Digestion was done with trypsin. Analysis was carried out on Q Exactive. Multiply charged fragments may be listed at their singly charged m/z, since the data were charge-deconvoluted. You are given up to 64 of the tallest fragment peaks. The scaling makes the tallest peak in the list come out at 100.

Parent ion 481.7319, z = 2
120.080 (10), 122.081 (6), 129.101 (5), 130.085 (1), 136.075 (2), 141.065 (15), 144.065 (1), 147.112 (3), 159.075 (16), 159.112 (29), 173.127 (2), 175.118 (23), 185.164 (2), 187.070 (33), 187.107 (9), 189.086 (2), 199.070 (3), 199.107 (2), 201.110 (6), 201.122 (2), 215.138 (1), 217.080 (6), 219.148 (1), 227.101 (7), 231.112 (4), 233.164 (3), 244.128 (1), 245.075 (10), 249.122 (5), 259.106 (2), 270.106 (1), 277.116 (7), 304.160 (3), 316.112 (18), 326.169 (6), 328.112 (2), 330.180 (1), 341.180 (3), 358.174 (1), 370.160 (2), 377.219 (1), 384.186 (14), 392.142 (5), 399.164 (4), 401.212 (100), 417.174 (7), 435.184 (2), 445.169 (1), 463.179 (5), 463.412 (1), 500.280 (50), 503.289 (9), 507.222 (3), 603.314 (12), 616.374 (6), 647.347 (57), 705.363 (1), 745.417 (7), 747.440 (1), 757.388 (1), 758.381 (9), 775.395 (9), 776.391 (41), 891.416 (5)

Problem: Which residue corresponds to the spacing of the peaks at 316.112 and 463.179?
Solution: The residue matching the gap of 147.067 is phenylalanine (F), residue mass 147.068.

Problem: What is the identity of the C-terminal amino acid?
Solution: Residue: arginine (R).

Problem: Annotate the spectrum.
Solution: y1 (175.118) | y2 (304.160) | y3 (401.212) | y4 (500.280) | y5 (647.347) | y6 (776.391) | y7 (891.416) | b2 (187.070) | b3 (316.112) | b4 (463.179) | y3-NH3 (384.186) | y6-H2O (758.381) | b4-H2O (445.169) | a2 (159.075) | a4 (435.184) | int(PE-CO) (199.107) | int(DE-CO) (217.080) | int(PE) (227.101) | int(DE) (245.075) | int(EF-CO) (249.122) | int(EF-H2O) (259.106) | int(EF) (277.116) | int(VPE) (326.169) | int(DEF) (392.142) | immonium F (120.080)

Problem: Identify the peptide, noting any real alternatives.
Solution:
  ADEFVPER (confident)

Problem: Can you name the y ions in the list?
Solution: y1, y2, y3, y4, y5, y6 and y7.

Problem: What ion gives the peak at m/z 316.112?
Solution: m/z 316.112 is b3: the first 3 residues (ADE), charge 1+.